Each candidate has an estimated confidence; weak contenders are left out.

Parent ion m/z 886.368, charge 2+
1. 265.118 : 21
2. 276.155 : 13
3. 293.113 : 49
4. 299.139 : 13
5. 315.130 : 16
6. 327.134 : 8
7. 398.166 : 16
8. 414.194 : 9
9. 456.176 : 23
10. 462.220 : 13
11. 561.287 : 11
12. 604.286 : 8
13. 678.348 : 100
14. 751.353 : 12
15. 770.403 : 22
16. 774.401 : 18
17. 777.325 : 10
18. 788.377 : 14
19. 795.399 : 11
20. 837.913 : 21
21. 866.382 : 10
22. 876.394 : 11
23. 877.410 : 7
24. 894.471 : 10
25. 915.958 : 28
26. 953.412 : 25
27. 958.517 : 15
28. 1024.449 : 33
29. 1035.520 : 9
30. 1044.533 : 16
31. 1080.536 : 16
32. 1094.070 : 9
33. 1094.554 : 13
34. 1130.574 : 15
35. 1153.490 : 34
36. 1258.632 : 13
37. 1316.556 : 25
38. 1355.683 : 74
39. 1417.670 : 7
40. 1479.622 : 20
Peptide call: YEYYEASDFWADGR
Match probability: 0.99
Mods: none | Formula: C82H102N18O27 | Calculated mass: 1770.7162 Da | Backbone bonds with an ion: 8 of 13 | Taxon: Myxococcus xanthus | Precursor neutral mass: 1770.721 Da | Stretches of unproven order: Y1-E2, W10-R14
Peak identities:
y5: 604.286
y6: 751.353
y7: 866.382
y8: 953.412
y9: 1024.449
y10: 1153.490
y11: 1316.556
y12: 1479.622
b2: 293.113
b3: 456.176
a2: 265.118
Another precursor seems to contribute: GEQVKEVKPGYC(cam)AEVVGLSGVPGAGDAINVVADEK [z=4] - y2 276.155, b3 315.130, y4 462.220, y5 561.287, b7 770.403, y7 774.401, y9 958.517, y11 1130.574, y13 1258.632, y14 1355.683

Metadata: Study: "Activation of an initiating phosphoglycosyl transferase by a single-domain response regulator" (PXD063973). Taxon: Myxococcus xanthus DK 1622. The digest was prepared with trypsin. These are HCD spectra acquired on Orbitrap Exploris 480.